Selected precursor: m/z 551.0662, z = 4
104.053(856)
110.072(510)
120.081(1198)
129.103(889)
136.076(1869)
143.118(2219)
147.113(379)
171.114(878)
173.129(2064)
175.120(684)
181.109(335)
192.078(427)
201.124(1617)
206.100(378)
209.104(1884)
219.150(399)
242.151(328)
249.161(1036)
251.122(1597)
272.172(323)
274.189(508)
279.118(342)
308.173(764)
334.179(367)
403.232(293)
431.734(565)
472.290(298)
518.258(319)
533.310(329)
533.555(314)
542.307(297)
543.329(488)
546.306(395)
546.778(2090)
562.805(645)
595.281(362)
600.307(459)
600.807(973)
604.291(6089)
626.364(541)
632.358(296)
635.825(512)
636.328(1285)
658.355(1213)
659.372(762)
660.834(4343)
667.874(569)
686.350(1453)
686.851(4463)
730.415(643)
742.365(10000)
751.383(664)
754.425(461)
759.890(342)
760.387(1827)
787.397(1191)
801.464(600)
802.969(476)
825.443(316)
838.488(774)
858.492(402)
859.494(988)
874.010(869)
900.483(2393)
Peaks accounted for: 147.113 [y1 +K], 626.364 [y6], 754.425 [y7 +Q], 802.969 [y15(2+)], 838.488 [y16(2+) +A], 874.010 [y17(2+) +A], 533.310 [y20(4+) +HVF], 209.104 [b2 +AH], 308.173 [b3 +V], 562.805 [b11(2+)], 667.874 [b13(2+) +PL], 129.103 [y1-H2O], 201.124 [y2-NH3], 636.328 [b7-H2O], 181.109 [a2], 110.072 [immonium H], 120.081 [immonium F]
First choice: AHVFAAGSNRLPLIQTHGLAK, probability 0.99
Modified residues: none
Calculated monoisotopic mass: 2200.2229 Da
Cleavages seen: 11 of 20
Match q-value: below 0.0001

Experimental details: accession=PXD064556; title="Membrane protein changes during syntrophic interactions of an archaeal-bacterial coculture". Species listed for the study: Nitratidesulfovibrio vulgaris str. Hildenborough and Methanococcus maripaludis S2. The proteins were cleaved with trypsin. Measured on Orbitrap Exploris 480 (HCD).